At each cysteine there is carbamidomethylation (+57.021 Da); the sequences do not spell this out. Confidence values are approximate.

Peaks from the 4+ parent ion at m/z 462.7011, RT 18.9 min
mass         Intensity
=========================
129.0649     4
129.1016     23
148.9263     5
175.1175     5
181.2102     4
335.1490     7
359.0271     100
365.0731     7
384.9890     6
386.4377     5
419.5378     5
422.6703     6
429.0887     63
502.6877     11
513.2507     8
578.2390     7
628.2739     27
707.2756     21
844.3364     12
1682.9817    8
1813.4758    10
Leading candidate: ECKLDVVCHENECR (prob. 90%)
PTMs: only the fixed ones; Molecular formula: C72H118N24O27S3; Theoretical neutral mass: 1846.7760 Da; Precursor error: -0.4 ppm; Intensity explained: 30%; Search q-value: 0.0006
Ion assignments:
175.12 y1
335.15 y2
422.67 y6^2
502.69 y7^2
513.25 b4-H2O
578.24 y4
628.27 b5-H2O
707.28 y5
844.34 y6

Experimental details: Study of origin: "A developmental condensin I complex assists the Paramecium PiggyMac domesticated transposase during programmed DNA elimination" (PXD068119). The biological material was derived from Paramecium tetraurelia. The enzyme used for digestion was trypsin. Instrument: timsTOF Pro 2.